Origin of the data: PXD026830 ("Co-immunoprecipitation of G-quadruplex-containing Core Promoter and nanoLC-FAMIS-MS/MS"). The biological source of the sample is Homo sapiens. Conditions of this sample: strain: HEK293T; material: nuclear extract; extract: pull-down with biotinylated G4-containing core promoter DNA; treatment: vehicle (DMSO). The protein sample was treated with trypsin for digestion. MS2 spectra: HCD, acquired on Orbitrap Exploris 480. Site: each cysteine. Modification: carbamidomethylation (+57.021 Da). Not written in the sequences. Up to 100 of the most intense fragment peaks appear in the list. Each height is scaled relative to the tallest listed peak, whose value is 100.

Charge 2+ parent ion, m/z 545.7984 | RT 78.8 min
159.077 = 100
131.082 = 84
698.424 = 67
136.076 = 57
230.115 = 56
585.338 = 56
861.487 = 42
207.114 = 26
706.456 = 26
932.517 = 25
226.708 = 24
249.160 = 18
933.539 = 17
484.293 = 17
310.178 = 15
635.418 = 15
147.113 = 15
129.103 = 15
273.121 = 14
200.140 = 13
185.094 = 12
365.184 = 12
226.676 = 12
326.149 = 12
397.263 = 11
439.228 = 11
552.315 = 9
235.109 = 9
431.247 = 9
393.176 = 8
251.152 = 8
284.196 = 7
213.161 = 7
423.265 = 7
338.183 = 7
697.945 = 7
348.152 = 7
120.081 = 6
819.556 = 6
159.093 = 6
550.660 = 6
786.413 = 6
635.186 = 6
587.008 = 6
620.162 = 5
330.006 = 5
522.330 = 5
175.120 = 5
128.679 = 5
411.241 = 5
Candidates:
#1 SAAYITSHLK, confident, 99%
Chemical formula: C49H79N13O15; Theoretical neutral mass: 1089.5819 Da; Explained intensity: 67%; Protein match: Vascular endothelial zinc finger 1 (VEZF1, Q14119); Location: 297-306; Species: Homo sapiens; Order taken from the database: S1-A2, S7-L9
Peak assignments:
- 129.10: y1-H2O
- 131.08: a2
- 136.08: immonium Y
- 147.11: y1
- 159.08: b2
- 207.11: int(AY-CO)
- 230.12: b3
- 235.11: int(AY)
- 251.15: int(HL)
- 326.15: int(TSH)
- 338.18: int(SHL)
- 365.18: a4
- 393.18: b4
- 431.25: y7++
- 484.29: y4
- 585.34: y5
- 698.42: y6
- 861.49: y7
- 932.52: y8